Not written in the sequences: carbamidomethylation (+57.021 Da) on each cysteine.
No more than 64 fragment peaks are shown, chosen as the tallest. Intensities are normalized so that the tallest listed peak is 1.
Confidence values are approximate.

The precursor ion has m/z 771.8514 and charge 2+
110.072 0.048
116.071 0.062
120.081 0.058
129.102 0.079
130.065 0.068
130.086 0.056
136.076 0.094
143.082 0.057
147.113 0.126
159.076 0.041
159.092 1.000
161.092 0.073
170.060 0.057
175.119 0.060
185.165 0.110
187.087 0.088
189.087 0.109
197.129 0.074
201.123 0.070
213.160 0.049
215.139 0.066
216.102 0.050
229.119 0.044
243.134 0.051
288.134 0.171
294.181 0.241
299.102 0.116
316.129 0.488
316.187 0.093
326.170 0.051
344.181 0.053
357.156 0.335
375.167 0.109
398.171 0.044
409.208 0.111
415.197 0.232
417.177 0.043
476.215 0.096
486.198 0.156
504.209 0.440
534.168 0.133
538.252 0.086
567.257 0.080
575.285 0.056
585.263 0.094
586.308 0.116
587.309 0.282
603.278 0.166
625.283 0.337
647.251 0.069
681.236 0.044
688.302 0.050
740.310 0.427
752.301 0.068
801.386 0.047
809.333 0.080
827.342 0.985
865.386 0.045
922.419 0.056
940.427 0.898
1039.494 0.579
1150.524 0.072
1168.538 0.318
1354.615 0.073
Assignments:
120.081 imm(F)
129.102 y1-H2O
130.086 y1-NH3
147.113 y1
159.092 imm(W)
161.092 a2
185.165 VI-CO internal
189.087 b2
201.123 IS internal
213.160 VI internal
229.119 EV internal
288.134 TW internal
294.181 y2
316.129 WE internal
357.156 b3-H2O
375.167 b3
409.208 y3
415.197 WEV internal
417.177 TWE internal
476.215 a4
486.198 b4-H2O
504.209 b4
538.252 y4
575.285 a5
585.263 b5-H2O
603.278 b5
625.283 y5
740.310 y6
809.333 y7-H2O
827.342 y7
922.419 y8-H2O
940.427 y8
1039.494 y9
1150.524 y10-H2O
1168.538 y10
1354.615 y11
Candidate sequences:
- STWEVISN[Deamidated]SEDFK	99%
Mods: deamidation on N8 | Error: -0.2 ppm | Protein's organism: Homo sapiens

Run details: Species: Homo sapiens. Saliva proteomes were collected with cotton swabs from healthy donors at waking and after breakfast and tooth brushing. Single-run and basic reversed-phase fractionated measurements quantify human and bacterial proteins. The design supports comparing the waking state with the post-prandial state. The sample: material: saliva; clinical group: healthy; fraction: 4. The digestion used trypsin. The data were collected using HCD fragmentation.